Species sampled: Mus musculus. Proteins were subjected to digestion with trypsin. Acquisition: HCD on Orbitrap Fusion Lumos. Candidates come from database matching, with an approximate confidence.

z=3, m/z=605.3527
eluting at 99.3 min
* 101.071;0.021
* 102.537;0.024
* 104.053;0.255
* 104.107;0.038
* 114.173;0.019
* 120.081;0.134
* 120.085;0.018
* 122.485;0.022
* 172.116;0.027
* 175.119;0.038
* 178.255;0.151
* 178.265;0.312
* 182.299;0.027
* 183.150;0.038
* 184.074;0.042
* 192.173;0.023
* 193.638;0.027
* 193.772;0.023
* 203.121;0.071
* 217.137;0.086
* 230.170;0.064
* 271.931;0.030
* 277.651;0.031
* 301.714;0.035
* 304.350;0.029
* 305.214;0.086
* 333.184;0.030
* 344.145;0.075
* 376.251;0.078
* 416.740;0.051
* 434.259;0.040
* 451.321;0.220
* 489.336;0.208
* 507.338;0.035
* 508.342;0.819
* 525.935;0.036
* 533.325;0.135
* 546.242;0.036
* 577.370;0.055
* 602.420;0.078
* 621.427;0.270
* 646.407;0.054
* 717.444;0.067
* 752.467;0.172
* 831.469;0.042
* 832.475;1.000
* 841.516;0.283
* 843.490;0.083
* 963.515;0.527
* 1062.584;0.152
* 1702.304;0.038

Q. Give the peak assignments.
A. 451.321 y1 +K(tmtpro); 508.342 y2 +G; 621.427 y3 +L; 752.467 y4 +M; 376.251 b1 +(tmtpro)-A; 489.336 b2 +I; 602.420 b3 +L; 717.444 b4 +D; 832.475 b5 +D; 963.515 b6 +M; 1062.584 b7 +V; 344.145 internal LDD; 104.053 M immonium; 305.214 whole tag

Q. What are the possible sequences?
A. (tmtpro)-AILDDMVMLGK(tmtpro) (confidence 0.99)

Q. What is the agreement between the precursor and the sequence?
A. The error is +1.3 ppm, given a calculated m/z of 605.3519.

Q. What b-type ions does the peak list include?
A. b1, b2, b3, b4, b5, b6 and b7.

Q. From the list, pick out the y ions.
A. y1, y2, y3 and y4.